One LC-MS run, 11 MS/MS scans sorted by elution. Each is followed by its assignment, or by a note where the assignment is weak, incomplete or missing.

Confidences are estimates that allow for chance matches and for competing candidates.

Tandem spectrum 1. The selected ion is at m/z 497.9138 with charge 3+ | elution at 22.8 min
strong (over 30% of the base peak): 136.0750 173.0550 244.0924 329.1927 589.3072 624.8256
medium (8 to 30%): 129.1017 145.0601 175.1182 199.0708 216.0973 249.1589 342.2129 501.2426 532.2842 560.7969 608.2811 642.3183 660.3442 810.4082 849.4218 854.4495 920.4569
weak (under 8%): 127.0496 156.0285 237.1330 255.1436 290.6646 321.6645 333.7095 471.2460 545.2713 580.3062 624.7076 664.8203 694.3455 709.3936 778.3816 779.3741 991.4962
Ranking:
- N[Deamidated]GAAGGPRPAPTDGPR (confidence 0.95)
Mods: deamidation on N1
Calculated monoisotopic mass: 1490.7226 Da
Precursor error: -2.0 ppm
Intensity explained: 68%
Marked peaks:
175.12: y1
329.19: y3
545.27: y5
642.32: y6
321.66: y6 2+
810.41: y8
532.28: y10 2+
560.80: y11 2+
589.31: y12 2+
624.83: y13 2+
660.34: y14 2+
173.06: b2
244.09: b3
779.37: b9
255.14: y2-NH3
580.31: y12-H2O 2+
156.03: b2-NH3
145.06: a2
216.10: a3

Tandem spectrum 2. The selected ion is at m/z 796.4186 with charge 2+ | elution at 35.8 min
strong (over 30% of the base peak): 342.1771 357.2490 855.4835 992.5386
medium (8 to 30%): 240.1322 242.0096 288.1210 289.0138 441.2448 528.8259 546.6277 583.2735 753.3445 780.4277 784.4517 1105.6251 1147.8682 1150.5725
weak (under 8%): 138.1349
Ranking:
- TGEAQIHAHLVRPY (confidence 0.90)
Mods: none
Calculated monoisotopic mass: 1590.8267 Da
Precursor error: -2.5 ppm
Intensity explained: 35%
Cleavage: one end was not made by the enzyme
Marked peaks:
784.45: y6
855.48: y7
992.54: y8
1105.63: y9
288.12: b3
583.27: b6-NH3

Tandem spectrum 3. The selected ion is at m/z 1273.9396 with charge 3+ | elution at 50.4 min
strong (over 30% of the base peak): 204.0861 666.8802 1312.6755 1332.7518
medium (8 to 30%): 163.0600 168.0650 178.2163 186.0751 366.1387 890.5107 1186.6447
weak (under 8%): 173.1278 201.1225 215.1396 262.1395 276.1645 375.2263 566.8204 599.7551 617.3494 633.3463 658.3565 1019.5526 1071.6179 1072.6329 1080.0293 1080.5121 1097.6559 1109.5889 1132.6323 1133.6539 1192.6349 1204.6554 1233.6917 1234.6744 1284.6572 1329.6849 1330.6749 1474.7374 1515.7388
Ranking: no reliable match

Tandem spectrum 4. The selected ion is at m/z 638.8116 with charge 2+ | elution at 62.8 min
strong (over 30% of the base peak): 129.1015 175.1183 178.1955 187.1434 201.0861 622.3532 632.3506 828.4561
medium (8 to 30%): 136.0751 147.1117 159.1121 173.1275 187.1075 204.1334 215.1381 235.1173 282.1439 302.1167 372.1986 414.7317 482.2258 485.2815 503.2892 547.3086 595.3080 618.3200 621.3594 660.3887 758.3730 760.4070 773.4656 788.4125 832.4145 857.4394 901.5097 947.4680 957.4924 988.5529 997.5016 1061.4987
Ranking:
- TSMEPLDLSGAR (confidence 0.85)
Mods: none
Calculated monoisotopic mass: 1275.6129 Da
Precursor error: -3.3 ppm
Intensity explained: 27%
Cleavage: one end was not made by the enzyme
Marked peaks:
175.12: y1
503.29: y5
618.32: y6
828.46: y8
414.73: y8 2+
957.49: y9
372.20: y4-H2O
485.28: y5-H2O
302.12: b3-H2O

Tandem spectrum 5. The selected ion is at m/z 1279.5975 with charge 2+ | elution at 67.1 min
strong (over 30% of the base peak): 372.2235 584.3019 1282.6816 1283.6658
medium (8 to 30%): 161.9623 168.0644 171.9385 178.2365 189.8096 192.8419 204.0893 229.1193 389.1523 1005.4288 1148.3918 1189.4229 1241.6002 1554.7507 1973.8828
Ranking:
- VEVQQPMIRYMQKMGMTEDDK picked at isotope +1 (confidence 0.60)
Marked peaks:
1973.88: y16
229.12: b2
584.30: b5

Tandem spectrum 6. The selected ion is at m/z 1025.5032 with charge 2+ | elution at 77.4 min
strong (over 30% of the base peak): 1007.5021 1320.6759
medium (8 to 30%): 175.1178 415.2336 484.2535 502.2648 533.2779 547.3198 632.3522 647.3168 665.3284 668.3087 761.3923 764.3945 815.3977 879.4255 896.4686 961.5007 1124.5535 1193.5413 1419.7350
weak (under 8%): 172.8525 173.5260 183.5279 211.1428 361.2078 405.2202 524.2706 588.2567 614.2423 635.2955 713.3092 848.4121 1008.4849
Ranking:
- AGDTREVPVYIGEDSTIAR picked at isotope +1 (confidence 0.90)
Mods: none
Calculated monoisotopic mass: 2048.0174 Da
Intensity explained: 37%
Marked peaks:
175.12: y1
547.32: y5
848.41: y8
961.50: y9
1124.55: y10
1320.68: y12
1419.74: y13

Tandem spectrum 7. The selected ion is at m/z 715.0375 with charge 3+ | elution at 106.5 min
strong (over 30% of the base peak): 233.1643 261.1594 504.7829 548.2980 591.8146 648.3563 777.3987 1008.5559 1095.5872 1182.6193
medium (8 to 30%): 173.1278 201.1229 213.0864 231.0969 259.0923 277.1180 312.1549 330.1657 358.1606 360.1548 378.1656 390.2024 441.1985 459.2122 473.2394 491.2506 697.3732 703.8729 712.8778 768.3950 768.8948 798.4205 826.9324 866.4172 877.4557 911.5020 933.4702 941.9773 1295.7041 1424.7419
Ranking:
- LFETVEELSSPLTAH[Carbamidomethyl]VTGR (confidence 0.70)
Marked peaks:
697.37: y6
798.42: y7
911.50: y8
1008.56: y9
504.78: y9 2+
1095.59: y10
548.30: y10 2+
1182.62: y11
591.81: y11 2+
1295.70: y12
648.36: y12 2+
1424.74: y13
712.88: y13 2+
777.40: y14 2+
826.93: y15 2+
877.46: y16 2+
941.98: y17 2+
261.16: b2
390.20: b3
491.25: b4
703.87: y13-H2O 2+
768.40: y14-H2O 2+
933.47: y17-NH3 2+
473.24: b4-H2O
233.16: a2
173.13: int. TV-CO
201.12: int. TV
213.09: int. ET-H2O
231.10: int. ET
259.09: int. EE
277.12: int. FE
312.15: int. ETV-H2O
330.17: int. ETV
358.16: int. VEE
360.15: int. FET-H2O
378.17: int. FET
768.89: y14-H2O 2+ M+1

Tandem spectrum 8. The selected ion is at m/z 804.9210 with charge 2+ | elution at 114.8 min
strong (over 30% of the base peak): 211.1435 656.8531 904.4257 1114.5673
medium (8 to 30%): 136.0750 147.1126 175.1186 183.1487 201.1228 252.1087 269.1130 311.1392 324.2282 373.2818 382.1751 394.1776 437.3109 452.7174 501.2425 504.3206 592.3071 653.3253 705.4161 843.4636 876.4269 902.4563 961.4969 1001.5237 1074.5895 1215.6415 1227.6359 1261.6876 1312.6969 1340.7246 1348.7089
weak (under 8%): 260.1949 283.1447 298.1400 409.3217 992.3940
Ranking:
- HNPGGPSSAVPLLLSY (confidence 0.85)
Mods: none
Calculated monoisotopic mass: 1607.8308 Da
Precursor error: -2.1 ppm
Intensity explained: 45%
Cleavage: one end was not made by the enzyme
Marked peaks:
269.11: y2
705.42: y6
252.11: b2
904.43: b10
452.72: b10 2+
501.24: b11 2+
1114.57: b12
1227.64: b13
1340.72: b14
394.18: b9-H2O 2+
876.43: a10
324.23: int. PLL
437.31: int. PLLL
136.08: Y immonium

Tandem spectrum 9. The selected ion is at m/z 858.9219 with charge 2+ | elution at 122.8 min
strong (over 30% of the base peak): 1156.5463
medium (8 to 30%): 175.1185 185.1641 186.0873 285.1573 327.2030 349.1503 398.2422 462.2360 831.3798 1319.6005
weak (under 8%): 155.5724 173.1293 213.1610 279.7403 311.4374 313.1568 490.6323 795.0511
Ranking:
- LVNAYPLDMSQYFR (confidence 0.90)
Mods: none
Calculated monoisotopic mass: 1715.8341 Da
Precursor error: -2.8 ppm
Intensity explained: 80%
Cleavage: one end was not made by the enzyme
Marked peaks:
175.12: y1
831.38: y6
1156.55: y9
1319.60: y10
213.16: b2
327.20: b3
398.24: b4
185.16: a2
186.09: int. NA
285.16: int. VNA
349.15: int. NAY

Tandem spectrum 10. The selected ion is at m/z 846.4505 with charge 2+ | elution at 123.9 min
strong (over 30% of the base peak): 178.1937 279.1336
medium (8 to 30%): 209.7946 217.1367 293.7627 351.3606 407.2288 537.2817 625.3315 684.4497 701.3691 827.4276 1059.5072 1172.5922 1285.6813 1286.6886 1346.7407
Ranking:
- MLTPAFHFNILKPY (confidence 0.90)
Mods: none
Calculated monoisotopic mass: 1690.8905 Da
Precursor error: -2.4 ppm
Intensity explained: 51%
Cleavage: one end was not made by the enzyme
Marked peaks:
279.13: y2
407.23: y3
1059.51: b9
1172.59: b10
1285.68: b11
217.14: a2
1286.69: b11 M+1

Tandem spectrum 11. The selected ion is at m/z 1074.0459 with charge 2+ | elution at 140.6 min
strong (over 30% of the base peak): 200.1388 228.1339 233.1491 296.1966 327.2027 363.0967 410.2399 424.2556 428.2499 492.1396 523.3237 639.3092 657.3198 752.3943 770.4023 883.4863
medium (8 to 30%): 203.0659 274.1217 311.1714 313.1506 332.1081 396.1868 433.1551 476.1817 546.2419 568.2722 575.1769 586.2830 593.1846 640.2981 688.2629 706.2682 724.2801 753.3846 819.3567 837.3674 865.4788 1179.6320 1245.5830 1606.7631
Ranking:
- NLVTLPNTTATAILC[Carbamidomethyl]SDETI (confidence 0.90)
Mods: carbamidomethylation on C15
Calculated monoisotopic mass: 2146.0828 Da
Precursor error: -2.6 ppm
Intensity explained: 66%
Cleavage: one end was not made by the enzyme
Marked peaks:
233.15: y2
724.28: y6
837.37: y7
1606.76: y15
228.13: b2
327.20: b3
428.25: b4
546.24: y5-H2O
706.27: y6-H2O
819.36: y7-H2O
410.24: b4-H2O
523.32: b5-H2O
1179.63: b12-H2O
200.14: a2
203.07: int. SD
274.12: int. LC[Carbamidomethyl]
313.15: int. PNT
332.11: int. SDE
363.10: int. C[Carbamidomethyl]SD
433.16: int. SDET
476.18: int. LC[Carbamidomethyl]SD
492.14: int. C[Carbamidomethyl]SDE
586.28: int. PNTTAT

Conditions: Sample source (organism): Homo sapiens. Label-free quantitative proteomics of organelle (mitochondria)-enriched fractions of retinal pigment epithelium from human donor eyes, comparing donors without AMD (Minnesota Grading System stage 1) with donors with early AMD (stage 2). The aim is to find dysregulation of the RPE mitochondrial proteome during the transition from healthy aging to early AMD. Sample details: material: retinal pigment epithelium, organelle-enriched fraction; clinical group: early AMD (Minnesota Grading System stage 2). The digestion used trypsin. The spectra were recorded on Orbitrap Fusion Lumos.